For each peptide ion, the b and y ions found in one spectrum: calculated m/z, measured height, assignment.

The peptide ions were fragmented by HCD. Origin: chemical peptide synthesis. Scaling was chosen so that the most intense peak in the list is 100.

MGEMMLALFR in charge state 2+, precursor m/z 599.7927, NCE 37
	175.119(37.01) = y1
	189.069(62.01) = b2
	318.112(100.00) = b3
	322.187(18.01) = y2
	435.271(24.00) = y3
	449.152(13.00) = b4
	506.309(71.00) = y4
	619.393(91.99) = y5
	750.433(95.02) = y6
	881.474(73.00) = y7
	1010.516(21.00) = y8
	1067.538(75.00) = y9

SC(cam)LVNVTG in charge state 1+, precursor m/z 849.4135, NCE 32
	177.087(4.00) = y2
	248.070(70.02) = b2
	276.155(3.00) = y3
	361.154(100.00) = b3
	390.198(2.00) = y4
	460.222(26.00) = b4
	574.265(23.00) = b5
	673.334(29.00) = b6
	774.381(2.00) = b7

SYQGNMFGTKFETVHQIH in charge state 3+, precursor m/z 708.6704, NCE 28
	156.077(85.01) = y1
	251.103(31.01) = b2
	267.643(3.00) = y4 2+
	269.161(22.00) = y2
	379.161(8.00) = b3
	397.219(10.00) = y3
	505.756(4.00) = y8 2+
	534.278(18.01) = y4
	569.804(4.00) = y9 2+
	633.347(6.00) = y5
	648.838(18.99) = y11 2+
	722.373(32.01) = y12 2+
	734.394(16.00) = y6
	787.893(15.00) = y13 2+
	844.914(15.00) = y14 2+
	863.437(9.00) = y7
	873.425(100.00) = y15 2+
	937.454(52.00) = y16 2+
	1010.505(17.00) = y8
	1138.600(4.00) = y9
	1296.670(6.00) = y11

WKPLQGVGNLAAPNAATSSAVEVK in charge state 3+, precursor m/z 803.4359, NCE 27
	147.113(4.00) = y1
	246.181(6.00) = y2
	315.182(8.00) = b2
	375.224(5.00) = y3
	474.292(2.00) = y4
	545.329(1.00) = y5
	547.311(7.00) = b10 2+
	582.830(6.00) = b11 2+
	587.309(100.00) = y12 2+
	618.348(6.00) = b12 2+
	622.828(18.01) = y13 2+
	632.361(4.00) = y6
	653.377(2.00) = b5
	666.875(2.00) = b13 2+
	710.398(2.00) = b6
	719.393(12.00) = y7
	723.896(1.00) = b14 2+
	759.415(4.00) = b15 2+
	771.910(2.00) = y16 2+
	794.933(3.00) = b16 2+
	809.467(3.00) = b7
	820.441(28.00) = y8
	866.488(2.00) = b8
	891.478(24.00) = y9
	962.515(14.00) = y10
	980.531(4.00) = b9
	1017.542(2.00) = b21 2+
	1047.563(6.00) = y22 2+
	1076.558(11.00) = y11
	1093.615(5.00) = b10
	1164.652(12.00) = b11
	1173.611(68.02) = y12
	1235.690(45.00) = b12
	1244.648(11.00) = y13
	1315.685(4.00) = y14

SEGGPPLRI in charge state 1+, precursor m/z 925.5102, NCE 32
	217.082(2.00) = b2
	288.203(3.00) = y2
	331.125(9.00) = b4
	428.178(9.00) = b5
	525.230(7.00) = b6
	595.393(15.00) = y5
	638.314(9.00) = b7
	652.414(4.00) = y6
	709.436(100.00) = y7
	794.416(20.00) = b8

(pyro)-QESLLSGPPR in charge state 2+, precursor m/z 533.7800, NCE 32
	175.119(8.00) = y1
	241.082(2.00) = b2
	272.172(2.00) = y2
	328.114(12.00) = b3
	369.224(14.00) = y3
	370.227(1.00) = y7 2+
	426.246(42.99) = y4
	441.198(25.00) = b4
	513.278(100.00) = y5
	554.282(4.00) = b5
	626.362(46.00) = y6
	641.314(2.00) = b6
	739.446(2.00) = y7
	826.478(2.00) = y8

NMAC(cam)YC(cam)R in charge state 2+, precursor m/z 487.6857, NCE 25
	175.119(2.00) = y1
	246.091(32.01) = b2
	317.128(12.00) = b3
	329.625(3.00) = y4 2+
	335.150(5.00) = y2
	365.144(3.00) = y5 2+
	430.664(9.00) = y6 2+
	477.158(1.00) = b4
	498.213(12.00) = y3
	658.244(37.99) = y4
	729.281(100.00) = y5
	860.321(3.00) = y6

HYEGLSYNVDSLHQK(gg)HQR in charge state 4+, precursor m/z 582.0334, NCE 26
	301.130(5.00) = b2
	303.178(2.00) = y2
	344.158(5.00) = b6 2+
	421.550(1.00) = y9 3+
	425.690(1.00) = b7 2+
	430.172(2.00) = b3
	440.236(2.00) = y3
	454.573(7.00) = y10 3+
	474.250(8.00) = y6 2+
	482.712(3.00) = b8 2+
	487.194(14.00) = b4
	492.587(4.00) = y11 3+
	530.792(5.00) = y7 2+
	532.246(5.00) = b9 2+
	546.941(10.00) = y12 3+
	574.308(24.00) = y8 2+
	575.952(9.00) = y13 3+
	600.278(32.01) = b5
	631.821(100.00) = y9 2+
	681.355(54.00) = y10 2+
	687.310(46.00) = b6
	738.377(87.99) = y11 2+
	810.433(4.00) = y5
	819.908(14.00) = y12 2+
	822.376(2.00) = b14 2+
	850.373(12.00) = b7
	863.424(8.00) = y13 2+
	948.477(3.00) = y15 2+
	964.416(18.01) = b8

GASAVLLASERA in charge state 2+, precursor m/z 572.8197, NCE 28
	129.066(4.00) = b2
	216.098(8.00) = b3
	246.156(3.00) = y2
	287.135(26.00) = b4
	375.199(6.00) = y3
	380.222(2.00) = y7 2+
	386.203(27.00) = b5
	429.756(1.00) = y8 2+
	462.231(37.01) = y4
	499.287(18.01) = b6
	533.268(71.00) = y5
	612.372(8.00) = b7
	646.352(72.02) = y6
	683.409(5.00) = b8
	759.436(100.00) = y7
	770.441(2.00) = b9
	858.504(34.01) = y8
	929.541(7.00) = y9
	1016.573(3.00) = y10

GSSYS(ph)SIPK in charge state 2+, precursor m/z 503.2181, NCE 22
	145.061(42.99) = b2
	147.113(20.00) = y1
	244.166(73.00) = y2
	357.250(9.00) = y3
	387.675(9.00) = y6 2+
	395.156(9.00) = b4
	431.191(66.02) = y7 2+
	474.707(15.00) = y8 2+
	611.280(68.02) = y5
	774.343(58.98) = y6
	861.375(100.00) = y7